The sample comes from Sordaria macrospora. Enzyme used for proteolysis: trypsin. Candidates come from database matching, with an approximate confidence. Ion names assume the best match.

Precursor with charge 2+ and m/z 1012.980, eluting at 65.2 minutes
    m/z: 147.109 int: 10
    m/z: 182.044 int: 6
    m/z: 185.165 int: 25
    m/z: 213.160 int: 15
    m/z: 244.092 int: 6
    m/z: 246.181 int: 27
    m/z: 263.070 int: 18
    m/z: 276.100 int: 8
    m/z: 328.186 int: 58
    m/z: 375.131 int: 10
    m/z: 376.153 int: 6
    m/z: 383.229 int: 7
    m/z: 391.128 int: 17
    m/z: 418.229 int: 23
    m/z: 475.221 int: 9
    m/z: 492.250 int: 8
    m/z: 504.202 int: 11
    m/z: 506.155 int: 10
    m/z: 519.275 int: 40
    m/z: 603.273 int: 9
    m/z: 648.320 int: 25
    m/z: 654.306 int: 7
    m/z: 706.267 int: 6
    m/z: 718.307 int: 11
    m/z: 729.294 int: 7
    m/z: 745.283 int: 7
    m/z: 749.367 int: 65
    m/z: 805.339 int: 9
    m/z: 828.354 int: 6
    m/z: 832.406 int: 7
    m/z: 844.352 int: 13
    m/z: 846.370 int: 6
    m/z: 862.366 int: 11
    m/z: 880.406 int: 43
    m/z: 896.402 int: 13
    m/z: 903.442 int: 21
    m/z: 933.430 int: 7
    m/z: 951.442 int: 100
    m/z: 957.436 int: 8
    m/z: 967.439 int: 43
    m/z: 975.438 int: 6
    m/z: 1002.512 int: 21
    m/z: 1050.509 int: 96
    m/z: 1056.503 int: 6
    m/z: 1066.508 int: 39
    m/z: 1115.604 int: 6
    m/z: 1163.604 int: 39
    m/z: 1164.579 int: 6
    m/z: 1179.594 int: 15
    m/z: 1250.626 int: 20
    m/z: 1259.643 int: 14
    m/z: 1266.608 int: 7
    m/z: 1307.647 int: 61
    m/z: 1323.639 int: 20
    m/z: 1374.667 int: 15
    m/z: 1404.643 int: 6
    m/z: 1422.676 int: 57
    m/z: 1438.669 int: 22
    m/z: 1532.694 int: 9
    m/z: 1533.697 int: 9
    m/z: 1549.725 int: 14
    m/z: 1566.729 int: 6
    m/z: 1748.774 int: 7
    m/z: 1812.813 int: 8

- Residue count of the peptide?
  Its length is 19 residues.

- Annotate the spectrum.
  951.44 y(9), 1050.51 y(10), 749.37 y(7), 1307.65 y(13), 328.19 b(3), 1422.68 y(14), 880.41 y(8), 519.28 y(5), 1163.60 y(11), 246.18 y(2), 648.32 y(6), 185.17 a(2), 418.23 y(4), 1250.63 y(12), 263.07 int(DM[Oxidation]), 391.13 int(DM[Oxidation]Q), 213.16 b(2), 844.35 b(8)-H2O, 862.37 b(8), 718.31 b(6), 506.16 int(DM[Oxidation]QD), 475.22 b(4), 603.27 b(5), 1533.70 y(15)-NH3, 957.44 b(9)-H2O, 276.10 int(M[Oxidation]Q), 654.31 b(6)-CH4SO, 933.43 y(9)-H2O, 244.09 int(QD), 975.44 b(9), 376.15 int(LDM[Oxidation]), 1056.50 b(10)-H2O

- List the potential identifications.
  VLDM[Oxidation]QDGSIVAMTETGDVK (99%)

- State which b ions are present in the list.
  b2, b3, b4, b5, b6, b8 and b9.

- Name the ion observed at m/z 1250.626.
  The m/z 1250.626 peak is y(12), meaning the last 12 residues (SIVAMTETGDVK), charge 1+.